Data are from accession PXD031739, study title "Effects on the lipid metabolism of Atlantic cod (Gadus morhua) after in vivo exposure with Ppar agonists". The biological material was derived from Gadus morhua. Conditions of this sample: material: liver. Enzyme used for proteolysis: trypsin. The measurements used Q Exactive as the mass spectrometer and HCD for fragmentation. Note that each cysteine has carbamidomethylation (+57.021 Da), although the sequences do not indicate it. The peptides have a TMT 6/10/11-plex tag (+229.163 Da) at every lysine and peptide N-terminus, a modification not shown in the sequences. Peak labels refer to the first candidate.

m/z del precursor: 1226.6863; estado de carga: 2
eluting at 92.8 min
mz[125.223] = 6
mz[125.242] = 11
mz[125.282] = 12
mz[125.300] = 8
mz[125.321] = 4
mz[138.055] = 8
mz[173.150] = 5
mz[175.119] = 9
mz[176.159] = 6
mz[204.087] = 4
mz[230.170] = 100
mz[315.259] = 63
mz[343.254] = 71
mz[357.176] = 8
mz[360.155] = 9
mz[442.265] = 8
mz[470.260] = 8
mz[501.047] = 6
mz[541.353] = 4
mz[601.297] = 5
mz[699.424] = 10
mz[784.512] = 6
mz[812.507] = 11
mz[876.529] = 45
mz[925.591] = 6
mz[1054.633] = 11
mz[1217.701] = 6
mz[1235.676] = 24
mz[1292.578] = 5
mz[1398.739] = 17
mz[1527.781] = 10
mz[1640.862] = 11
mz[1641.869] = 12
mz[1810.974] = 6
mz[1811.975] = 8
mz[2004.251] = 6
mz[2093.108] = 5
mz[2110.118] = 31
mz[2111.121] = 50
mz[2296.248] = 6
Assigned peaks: 175.119 (y_1), 230.170 (intact tag), 315.259 (a_1), 343.254 (b_1), 357.176 (internal-DLQ), 360.155 (internal-PFD), 442.265 (internal-LQSI), 470.260 (internal-PTTGI), 541.353 (b_3), 601.297 (internal-PFDLQ), 699.424 (b_5), 784.512 (a_6), 812.507 (b_6), 876.529 (y_7), 925.591 (b_7), 1054.633 (b_8), 1217.701 (b_9), 1235.676 (y_10), 1398.739 (y_11), 1527.781 (y_12), 1640.862 (y_13), 1641.869 (y_13 isotope), 1810.974 (y_15), 1811.975 (y_15 isotope), 2093.108 (y_18-17), 2110.118 (y_18), 2111.121 (y_18 isotope)
Suggested sequence: IPTTGIIEYPFDLQSIIFR, probability 99%
PTMs: only the fixed ones
Formula: C114[13C]4H183N24[15N]O31
Calculated mass: 2451.3616 Da
Explained intensity: 86%
Bond coverage: 10 of 18
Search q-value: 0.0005
Measured neutral mass: 2451.358 Da